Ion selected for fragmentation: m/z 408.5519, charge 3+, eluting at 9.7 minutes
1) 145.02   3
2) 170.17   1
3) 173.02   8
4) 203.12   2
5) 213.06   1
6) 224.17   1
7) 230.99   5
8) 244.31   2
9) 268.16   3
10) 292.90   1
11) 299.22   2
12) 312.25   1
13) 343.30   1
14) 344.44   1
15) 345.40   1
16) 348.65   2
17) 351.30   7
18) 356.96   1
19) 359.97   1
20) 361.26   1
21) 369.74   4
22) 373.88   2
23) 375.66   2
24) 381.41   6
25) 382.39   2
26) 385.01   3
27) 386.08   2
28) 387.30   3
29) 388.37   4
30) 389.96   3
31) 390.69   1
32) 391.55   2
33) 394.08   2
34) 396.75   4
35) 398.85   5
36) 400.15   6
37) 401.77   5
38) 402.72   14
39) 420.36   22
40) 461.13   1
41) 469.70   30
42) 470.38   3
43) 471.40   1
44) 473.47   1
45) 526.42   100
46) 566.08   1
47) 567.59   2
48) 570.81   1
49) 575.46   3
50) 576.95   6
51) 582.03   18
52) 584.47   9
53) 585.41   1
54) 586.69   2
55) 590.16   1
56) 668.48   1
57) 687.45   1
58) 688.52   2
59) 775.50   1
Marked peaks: 145.02 -> a2; 173.02 -> b2; 268.16 -> b3-H2O; 369.74 -> y7^2; 402.72 -> prec-H2O^3; 420.36 -> y8^2; 469.70 -> y9^2; 526.42 -> y10^2; 576.95 -> y11^2
Candidate: ATLVTGGSSM(ox)RK - firm
Modifications: oxidation on M10 | Precursor mass error: -0.1 ppm | Share of listed intensity explained: 58% | Bond coverage: 5 of 11 | Protein: Iron-containing alcohol dehydrogenase (FXB42_01820, A0A5D0WWM4) | Organism: Acetobacterium wieringae | Precursor neutral mass: 1222.634 Da | Stretches of unproven order: G6-K12

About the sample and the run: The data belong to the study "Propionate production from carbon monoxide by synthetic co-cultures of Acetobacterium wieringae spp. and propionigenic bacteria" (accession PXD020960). Species listed for the study: Acetobacterium wieringae and Anaerotignum neopropionicum DSM 3847. The sample: strain: Acetobacterium wieringae strain JM + Anaerotignum neopropionicum DSM 3847; material: cell pellet; treatment: carbon monoxide with 20 mM acetate; medium: basal medium with 1 mM formate, 0.1 g/L yeast extract, 20 mM acetate, CO/N2/CO2 (50:30:20) headspace; time: day 4; extract: SDS lysate, in-gel trypsin digest; fraction: gel slice 1. The digesting enzyme was trypsin. Tandem mass spectra were obtained on LTQ Orbitrap by means of CID fragmentation. MS2 resolution: low (0.5 m/z tolerance).